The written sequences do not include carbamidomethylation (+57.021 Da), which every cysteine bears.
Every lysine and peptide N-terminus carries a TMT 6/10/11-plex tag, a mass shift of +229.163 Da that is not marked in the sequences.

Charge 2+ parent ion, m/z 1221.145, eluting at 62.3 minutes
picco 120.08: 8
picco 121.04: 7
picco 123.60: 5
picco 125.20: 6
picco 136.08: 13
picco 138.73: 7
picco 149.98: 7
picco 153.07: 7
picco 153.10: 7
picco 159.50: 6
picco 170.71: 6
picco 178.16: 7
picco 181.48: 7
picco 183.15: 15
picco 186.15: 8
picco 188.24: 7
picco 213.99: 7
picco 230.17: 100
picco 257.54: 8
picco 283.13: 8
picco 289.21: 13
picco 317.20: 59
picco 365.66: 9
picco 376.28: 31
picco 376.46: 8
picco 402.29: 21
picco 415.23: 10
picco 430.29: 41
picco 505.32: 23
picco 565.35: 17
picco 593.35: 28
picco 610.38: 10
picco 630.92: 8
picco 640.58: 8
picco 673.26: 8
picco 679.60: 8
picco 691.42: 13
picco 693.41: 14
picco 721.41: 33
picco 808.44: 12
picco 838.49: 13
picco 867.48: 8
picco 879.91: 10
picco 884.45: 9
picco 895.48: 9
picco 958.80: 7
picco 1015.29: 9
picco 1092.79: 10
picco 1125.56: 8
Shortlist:
#1 SLYQSSPLFGMYFSVEK - 0.50
#2 SIYQSSPLFGMYFSVEK - 0.50
The I/L forms fit the peaks equally well.
Peak identities for the first candidate:
m/z 120.08: imm F
m/z 136.08: imm Y
m/z 230.17: whole tag
m/z 289.21: a1
m/z 317.20: b1
m/z 376.28: y1
m/z 402.29: a2
m/z 415.23: int(PLFG)
m/z 430.29: b2
m/z 505.32: y2
m/z 565.35: a3
m/z 593.35: b3
m/z 691.42: y4
m/z 693.41: a4
m/z 721.41: b4
m/z 808.44: b5
m/z 838.49: y5
m/z 867.48: a6
m/z 895.48: b6

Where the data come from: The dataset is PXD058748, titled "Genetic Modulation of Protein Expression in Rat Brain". Sample: Rattus norvegicus. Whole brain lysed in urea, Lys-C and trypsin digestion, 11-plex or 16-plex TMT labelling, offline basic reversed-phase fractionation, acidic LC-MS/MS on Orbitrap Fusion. The sample: material: whole brain. Peptides were produced with trypsin as the protease. Peptides were fragmented with HCD and the spectra were recorded on Orbitrap Fusion.